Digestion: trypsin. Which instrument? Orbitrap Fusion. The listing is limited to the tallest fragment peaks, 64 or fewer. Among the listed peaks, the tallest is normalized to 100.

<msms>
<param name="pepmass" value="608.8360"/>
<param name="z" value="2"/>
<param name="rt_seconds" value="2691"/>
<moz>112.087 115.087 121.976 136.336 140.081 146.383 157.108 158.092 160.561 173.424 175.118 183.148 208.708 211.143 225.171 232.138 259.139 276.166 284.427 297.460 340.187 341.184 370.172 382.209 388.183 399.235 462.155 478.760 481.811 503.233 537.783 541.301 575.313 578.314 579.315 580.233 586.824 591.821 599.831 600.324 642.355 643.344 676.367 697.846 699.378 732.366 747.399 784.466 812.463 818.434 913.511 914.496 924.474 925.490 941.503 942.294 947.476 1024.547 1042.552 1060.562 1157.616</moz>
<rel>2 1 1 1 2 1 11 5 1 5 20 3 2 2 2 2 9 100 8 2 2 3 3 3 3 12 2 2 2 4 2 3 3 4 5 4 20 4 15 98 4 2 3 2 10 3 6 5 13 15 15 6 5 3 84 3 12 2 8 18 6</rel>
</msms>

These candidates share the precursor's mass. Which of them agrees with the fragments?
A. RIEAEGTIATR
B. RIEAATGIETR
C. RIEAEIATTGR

B
Matched b and y ions per candidate: 9 for A, 14 for B and 8 for C.

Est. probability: 99%
Explained peaks: 112.087 is R-NH3 immonium, 157.108 is y1-H2O, 158.092 is y1-NH3, 175.118 is y1, 259.139 is y2-NH3, 276.166 is y2, 341.184 is b7-H2O^2, 382.209 is b3-NH3, 388.183 is y3-NH3, 399.235 is b3, 575.313 is y5, 599.831 is prec-H2O^2, 600.324 is prec-NH3^2, 642.355 is b6, 676.367 is y6, 699.378 is b7, 747.399 is y7, 784.466 is a8, 812.463 is b8, 818.434 is y8, 913.511 is a9, 924.474 is b9-NH3, 941.503 is b9, 947.476 is y9, 1024.547 is b10-H2O, 1042.552 is b10, 1060.562 is y10